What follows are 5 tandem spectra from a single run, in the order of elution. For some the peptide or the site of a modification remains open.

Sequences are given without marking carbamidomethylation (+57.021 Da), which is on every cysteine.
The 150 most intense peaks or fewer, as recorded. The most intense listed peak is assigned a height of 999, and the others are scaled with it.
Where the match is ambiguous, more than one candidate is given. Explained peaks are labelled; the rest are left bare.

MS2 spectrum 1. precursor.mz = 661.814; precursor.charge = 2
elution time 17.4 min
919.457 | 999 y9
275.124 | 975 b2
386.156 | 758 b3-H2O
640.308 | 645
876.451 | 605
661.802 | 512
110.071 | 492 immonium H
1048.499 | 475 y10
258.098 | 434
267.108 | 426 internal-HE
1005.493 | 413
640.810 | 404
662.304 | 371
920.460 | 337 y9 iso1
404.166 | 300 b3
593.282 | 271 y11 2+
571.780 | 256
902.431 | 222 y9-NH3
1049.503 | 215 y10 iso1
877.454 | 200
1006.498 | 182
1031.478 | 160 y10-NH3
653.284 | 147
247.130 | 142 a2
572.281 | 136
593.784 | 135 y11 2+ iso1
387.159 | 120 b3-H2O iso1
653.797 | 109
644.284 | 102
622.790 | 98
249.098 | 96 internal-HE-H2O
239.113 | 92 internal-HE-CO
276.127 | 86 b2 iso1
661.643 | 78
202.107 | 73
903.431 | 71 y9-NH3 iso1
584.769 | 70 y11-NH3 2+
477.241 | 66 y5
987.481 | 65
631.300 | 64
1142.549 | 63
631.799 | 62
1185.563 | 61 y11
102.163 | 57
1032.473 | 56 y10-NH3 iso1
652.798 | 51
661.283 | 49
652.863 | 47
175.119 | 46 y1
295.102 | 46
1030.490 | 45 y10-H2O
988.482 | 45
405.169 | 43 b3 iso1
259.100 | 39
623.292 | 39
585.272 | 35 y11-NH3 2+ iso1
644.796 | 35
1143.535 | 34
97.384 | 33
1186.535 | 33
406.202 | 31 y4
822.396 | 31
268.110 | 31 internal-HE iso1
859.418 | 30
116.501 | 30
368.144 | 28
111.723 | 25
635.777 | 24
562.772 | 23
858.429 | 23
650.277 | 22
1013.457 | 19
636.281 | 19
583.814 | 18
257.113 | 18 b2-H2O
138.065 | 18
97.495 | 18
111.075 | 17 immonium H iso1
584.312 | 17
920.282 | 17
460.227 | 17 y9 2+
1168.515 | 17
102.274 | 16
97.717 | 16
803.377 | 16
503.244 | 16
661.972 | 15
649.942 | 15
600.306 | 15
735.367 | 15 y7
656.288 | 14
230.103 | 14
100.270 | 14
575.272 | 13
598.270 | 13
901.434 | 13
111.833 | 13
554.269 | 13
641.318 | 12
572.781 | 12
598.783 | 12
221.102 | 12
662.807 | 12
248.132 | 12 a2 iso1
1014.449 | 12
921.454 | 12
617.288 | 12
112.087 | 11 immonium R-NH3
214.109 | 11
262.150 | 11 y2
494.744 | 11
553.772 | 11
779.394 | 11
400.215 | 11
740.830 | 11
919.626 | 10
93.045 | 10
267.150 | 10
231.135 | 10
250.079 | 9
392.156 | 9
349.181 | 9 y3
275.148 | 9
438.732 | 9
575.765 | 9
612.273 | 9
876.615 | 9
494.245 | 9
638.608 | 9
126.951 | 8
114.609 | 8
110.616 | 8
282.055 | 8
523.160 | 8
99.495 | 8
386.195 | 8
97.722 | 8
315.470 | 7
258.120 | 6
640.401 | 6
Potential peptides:
#1 HHEPSTR(+0.98)AGSSR 85%
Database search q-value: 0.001
Species: Homo sapiens

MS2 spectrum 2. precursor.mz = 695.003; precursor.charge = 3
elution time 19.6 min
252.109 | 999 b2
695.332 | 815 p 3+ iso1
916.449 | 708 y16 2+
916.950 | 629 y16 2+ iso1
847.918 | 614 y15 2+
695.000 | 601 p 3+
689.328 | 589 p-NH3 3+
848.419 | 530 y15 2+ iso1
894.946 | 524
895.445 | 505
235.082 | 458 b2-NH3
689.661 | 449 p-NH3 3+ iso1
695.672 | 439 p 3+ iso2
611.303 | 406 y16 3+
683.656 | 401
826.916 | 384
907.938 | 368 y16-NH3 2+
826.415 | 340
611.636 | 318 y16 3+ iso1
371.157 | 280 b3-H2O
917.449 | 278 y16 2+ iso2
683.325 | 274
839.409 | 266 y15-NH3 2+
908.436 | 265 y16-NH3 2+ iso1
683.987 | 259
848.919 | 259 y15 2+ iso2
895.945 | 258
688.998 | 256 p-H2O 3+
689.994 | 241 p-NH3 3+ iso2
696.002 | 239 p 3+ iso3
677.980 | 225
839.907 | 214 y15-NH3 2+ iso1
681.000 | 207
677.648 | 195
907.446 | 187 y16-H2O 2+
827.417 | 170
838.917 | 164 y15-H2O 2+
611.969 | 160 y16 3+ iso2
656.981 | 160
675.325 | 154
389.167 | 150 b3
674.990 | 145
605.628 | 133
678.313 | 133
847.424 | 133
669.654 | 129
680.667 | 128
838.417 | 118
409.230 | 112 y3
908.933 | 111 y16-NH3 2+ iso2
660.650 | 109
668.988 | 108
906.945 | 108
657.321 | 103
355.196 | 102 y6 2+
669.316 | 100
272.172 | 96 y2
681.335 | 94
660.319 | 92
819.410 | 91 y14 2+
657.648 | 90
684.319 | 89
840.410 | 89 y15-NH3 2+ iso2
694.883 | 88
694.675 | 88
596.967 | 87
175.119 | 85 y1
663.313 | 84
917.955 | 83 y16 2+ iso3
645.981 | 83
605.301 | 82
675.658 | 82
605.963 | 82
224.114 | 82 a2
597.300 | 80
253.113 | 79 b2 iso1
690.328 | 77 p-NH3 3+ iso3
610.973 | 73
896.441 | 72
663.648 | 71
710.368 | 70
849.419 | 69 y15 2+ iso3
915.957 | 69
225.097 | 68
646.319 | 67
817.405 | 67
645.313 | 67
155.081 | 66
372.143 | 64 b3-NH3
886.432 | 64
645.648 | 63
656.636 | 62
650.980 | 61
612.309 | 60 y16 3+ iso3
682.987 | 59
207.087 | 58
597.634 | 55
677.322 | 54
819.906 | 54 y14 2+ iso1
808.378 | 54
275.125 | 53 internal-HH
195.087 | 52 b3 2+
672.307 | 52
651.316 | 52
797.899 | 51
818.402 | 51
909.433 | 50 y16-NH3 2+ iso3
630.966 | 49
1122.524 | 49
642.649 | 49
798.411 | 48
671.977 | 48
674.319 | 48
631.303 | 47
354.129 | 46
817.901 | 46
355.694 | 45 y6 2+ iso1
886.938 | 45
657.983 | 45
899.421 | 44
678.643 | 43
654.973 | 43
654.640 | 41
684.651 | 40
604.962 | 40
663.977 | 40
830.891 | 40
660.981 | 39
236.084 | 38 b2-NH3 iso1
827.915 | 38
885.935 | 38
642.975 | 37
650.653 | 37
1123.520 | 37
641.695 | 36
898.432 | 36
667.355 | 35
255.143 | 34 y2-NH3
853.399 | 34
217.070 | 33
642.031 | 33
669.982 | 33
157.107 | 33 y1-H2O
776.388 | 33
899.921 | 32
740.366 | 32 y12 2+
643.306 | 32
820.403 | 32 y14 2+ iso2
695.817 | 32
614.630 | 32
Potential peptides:
#1 NHHGSAQEQ(+0.98)LRDGSRHPR 40%
#2 NHHGSAQEQLRDGSR(+0.98)HPR 20%
#3 NHHGSAQEQLR(+0.98)DGSRHPR 20%
#4 NHHGSAQ(+0.98)EQLRDGSRHPR 10%
Species: Homo sapiens

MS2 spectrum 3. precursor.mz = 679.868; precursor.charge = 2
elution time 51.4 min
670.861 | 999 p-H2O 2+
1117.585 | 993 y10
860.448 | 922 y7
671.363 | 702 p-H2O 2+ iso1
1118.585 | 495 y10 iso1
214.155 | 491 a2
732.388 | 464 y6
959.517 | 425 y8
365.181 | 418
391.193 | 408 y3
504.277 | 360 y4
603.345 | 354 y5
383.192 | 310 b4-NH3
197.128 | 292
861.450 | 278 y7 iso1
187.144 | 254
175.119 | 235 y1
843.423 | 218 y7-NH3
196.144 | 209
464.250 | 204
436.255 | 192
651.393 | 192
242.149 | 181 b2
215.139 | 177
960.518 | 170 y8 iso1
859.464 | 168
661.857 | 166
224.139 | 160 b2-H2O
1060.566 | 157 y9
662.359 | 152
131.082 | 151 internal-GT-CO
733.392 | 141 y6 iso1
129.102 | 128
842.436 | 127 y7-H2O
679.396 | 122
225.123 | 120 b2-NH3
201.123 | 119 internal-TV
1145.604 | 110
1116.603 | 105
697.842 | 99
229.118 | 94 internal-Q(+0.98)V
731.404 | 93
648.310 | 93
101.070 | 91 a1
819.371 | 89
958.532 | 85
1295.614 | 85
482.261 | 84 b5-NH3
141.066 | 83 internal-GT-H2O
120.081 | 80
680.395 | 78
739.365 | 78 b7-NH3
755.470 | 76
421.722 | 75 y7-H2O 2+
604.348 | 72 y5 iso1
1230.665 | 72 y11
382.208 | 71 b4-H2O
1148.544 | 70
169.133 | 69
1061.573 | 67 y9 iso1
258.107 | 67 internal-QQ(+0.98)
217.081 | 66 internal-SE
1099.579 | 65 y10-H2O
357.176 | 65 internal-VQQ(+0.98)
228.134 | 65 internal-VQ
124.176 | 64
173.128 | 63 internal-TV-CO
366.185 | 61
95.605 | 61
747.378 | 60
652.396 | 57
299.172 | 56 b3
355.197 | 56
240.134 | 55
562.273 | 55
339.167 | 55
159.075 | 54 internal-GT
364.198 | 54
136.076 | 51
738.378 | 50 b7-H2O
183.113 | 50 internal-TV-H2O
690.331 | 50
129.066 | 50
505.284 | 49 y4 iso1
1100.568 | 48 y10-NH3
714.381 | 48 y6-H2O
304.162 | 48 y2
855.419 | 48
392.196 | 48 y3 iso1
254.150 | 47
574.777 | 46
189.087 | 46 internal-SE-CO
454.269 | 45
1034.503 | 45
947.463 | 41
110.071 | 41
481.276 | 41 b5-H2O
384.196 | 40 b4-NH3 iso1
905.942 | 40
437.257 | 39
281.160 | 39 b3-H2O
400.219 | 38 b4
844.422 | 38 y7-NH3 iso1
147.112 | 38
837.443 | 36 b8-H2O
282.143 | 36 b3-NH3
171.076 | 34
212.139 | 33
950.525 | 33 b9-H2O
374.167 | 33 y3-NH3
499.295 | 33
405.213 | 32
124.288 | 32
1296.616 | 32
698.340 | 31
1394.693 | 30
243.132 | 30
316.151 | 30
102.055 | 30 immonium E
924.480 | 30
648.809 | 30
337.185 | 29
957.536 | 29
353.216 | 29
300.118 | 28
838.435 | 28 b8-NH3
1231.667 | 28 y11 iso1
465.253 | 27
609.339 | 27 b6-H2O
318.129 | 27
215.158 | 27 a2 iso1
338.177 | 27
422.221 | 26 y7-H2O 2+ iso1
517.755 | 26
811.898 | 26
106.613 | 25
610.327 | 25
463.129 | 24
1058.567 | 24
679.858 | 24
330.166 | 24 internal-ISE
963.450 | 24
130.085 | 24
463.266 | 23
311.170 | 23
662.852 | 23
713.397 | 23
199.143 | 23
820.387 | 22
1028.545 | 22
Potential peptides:
#1 QLGTVQQ(+0.98)VISER 85%
#2 QLGTVQ(+0.98)QVISER 10%
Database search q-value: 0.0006
Species: Homo sapiens

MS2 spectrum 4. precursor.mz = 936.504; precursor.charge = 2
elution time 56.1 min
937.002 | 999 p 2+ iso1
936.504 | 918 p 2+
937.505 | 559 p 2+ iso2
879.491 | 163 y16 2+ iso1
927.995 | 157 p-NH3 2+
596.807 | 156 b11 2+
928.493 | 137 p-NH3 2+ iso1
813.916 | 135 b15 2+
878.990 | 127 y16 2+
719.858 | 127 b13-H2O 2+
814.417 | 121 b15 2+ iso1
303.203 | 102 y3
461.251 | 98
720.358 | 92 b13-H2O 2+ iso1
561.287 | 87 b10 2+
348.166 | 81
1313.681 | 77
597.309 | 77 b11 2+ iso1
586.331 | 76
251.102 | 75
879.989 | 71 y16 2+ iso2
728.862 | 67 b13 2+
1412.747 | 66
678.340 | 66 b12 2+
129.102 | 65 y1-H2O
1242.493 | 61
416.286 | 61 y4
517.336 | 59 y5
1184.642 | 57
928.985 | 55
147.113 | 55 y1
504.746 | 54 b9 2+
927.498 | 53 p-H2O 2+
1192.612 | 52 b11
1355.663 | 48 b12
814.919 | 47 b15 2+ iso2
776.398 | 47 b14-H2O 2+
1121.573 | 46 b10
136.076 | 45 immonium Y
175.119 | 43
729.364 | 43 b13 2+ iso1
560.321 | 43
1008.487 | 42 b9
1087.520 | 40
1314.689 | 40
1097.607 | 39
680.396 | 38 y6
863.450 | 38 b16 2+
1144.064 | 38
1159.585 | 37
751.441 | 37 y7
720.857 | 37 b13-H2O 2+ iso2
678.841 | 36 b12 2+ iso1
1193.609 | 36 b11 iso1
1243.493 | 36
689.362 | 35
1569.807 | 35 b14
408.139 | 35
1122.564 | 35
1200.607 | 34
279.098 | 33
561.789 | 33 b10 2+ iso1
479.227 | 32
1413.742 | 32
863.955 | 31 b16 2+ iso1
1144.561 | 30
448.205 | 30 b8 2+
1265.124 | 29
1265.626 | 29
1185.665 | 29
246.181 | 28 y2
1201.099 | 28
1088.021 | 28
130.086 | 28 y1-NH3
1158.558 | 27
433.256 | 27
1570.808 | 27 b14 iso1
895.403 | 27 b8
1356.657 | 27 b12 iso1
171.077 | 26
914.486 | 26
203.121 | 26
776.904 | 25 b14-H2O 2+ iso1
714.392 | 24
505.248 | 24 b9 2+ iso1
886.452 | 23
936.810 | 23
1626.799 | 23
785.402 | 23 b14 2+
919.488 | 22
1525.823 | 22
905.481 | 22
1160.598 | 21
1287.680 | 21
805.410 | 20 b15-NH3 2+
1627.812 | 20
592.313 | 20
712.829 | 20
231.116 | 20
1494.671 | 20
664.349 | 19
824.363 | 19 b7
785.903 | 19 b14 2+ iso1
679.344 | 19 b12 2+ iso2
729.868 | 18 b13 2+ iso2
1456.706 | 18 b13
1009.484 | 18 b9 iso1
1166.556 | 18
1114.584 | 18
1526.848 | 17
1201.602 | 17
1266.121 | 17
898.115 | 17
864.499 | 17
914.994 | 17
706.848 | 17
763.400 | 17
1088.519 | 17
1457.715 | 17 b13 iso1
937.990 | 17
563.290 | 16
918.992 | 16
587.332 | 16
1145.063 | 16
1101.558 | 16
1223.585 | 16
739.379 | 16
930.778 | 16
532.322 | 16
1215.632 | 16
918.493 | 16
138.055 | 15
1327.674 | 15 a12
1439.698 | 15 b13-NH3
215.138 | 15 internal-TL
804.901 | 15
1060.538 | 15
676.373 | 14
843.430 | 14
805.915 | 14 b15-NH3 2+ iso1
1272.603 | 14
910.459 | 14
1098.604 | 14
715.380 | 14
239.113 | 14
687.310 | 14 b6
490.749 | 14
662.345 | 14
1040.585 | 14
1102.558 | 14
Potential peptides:
#1 N(+0.98)GQTREHALLAYTLGVK 95%
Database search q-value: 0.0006

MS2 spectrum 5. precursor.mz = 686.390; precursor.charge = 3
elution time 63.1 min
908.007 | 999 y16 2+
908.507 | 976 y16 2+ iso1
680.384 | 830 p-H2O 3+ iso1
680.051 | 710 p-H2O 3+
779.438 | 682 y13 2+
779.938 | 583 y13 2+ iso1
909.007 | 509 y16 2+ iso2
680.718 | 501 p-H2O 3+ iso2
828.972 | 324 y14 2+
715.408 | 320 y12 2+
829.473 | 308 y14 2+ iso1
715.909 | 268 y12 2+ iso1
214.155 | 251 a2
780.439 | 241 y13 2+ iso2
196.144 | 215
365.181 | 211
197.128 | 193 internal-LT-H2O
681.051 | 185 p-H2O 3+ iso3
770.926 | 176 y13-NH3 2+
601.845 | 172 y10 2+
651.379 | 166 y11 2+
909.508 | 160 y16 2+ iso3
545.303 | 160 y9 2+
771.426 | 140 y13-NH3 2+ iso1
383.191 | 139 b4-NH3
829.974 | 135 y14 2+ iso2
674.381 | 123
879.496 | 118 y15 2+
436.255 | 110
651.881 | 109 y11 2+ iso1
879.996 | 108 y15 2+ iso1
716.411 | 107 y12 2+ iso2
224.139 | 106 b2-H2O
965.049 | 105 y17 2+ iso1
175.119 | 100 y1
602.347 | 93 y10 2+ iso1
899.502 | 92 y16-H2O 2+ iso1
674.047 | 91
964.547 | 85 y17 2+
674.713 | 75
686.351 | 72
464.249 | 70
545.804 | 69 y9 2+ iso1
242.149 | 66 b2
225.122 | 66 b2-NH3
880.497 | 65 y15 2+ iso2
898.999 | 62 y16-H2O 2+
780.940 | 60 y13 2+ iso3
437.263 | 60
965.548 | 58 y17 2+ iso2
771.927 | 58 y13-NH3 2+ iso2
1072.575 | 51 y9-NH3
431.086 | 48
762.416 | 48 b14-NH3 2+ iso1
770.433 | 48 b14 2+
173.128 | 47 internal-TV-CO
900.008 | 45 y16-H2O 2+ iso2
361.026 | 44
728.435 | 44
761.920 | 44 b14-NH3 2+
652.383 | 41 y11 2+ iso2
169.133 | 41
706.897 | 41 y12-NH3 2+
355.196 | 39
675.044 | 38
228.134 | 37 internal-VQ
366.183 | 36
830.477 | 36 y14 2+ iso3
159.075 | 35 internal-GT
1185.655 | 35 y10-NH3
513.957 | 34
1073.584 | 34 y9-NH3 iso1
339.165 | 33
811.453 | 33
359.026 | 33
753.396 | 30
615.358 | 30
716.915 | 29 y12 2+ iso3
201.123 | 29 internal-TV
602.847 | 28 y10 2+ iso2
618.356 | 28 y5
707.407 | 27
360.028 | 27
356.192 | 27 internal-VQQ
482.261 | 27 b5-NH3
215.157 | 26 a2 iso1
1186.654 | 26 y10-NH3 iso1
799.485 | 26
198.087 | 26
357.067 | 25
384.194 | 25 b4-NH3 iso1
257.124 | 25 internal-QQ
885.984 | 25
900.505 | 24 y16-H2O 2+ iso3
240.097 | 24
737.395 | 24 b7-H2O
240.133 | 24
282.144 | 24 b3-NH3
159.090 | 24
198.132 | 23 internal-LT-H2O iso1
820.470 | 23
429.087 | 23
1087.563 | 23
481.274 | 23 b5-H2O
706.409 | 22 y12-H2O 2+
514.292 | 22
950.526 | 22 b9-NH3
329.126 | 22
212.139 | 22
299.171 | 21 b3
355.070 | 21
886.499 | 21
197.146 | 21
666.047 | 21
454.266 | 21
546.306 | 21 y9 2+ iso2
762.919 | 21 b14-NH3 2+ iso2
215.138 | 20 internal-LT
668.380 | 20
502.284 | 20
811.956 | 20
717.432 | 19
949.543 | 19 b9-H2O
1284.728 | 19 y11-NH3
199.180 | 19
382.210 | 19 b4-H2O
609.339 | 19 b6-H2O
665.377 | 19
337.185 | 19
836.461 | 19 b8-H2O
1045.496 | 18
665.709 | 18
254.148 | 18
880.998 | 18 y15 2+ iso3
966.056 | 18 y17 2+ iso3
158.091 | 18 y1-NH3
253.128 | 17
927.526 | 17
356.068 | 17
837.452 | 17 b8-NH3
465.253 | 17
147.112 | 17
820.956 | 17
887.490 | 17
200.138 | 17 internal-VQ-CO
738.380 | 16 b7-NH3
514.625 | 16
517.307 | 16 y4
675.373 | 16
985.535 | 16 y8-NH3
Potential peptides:
#1 QLGTVQQVISERVTQLTR via the M+1 peak 99%
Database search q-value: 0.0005
Species: Homo sapiens

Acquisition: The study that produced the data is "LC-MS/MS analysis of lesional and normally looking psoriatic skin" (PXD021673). The sample derives from Homo sapiens. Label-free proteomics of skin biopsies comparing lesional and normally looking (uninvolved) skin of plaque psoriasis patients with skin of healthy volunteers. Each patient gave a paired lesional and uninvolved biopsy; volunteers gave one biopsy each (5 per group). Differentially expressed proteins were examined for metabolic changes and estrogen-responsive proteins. Recorded for this sample: material: healthy skin; clinical group: healthy volunteer. Digestion of the proteins employed trypsin. Tandem mass spectra were obtained on Q Exactive by means of HCD fragmentation.